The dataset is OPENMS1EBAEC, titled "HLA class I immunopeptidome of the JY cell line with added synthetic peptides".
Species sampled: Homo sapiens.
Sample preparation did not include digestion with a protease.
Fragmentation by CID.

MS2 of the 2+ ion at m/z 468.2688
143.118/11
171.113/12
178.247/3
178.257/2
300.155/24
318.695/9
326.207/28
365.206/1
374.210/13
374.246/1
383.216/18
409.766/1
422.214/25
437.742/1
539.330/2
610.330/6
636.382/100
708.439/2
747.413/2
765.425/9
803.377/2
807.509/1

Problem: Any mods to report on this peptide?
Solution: Modifications to report: none.

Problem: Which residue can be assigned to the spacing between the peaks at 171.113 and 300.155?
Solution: Gap: 129.042 | Match: glutamate (E) | Residue mass: 129.043

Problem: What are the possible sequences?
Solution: AVEPGRPPL - 0.99

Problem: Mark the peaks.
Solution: y6 at 636.382, y3 at 326.207, b3 at 300.155, y7^2+ at 383.216, y7-18^2+ at 374.210, b2 at 171.113, a2 at 143.118, y6^2+ at 318.695, y7 at 765.425, b6 at 610.330, y7-18 at 747.413, y5 at 539.330

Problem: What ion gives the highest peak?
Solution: m/z 636.382 is assigned as y6, that is, the last 6 residues (PGRPPL), charge 1+.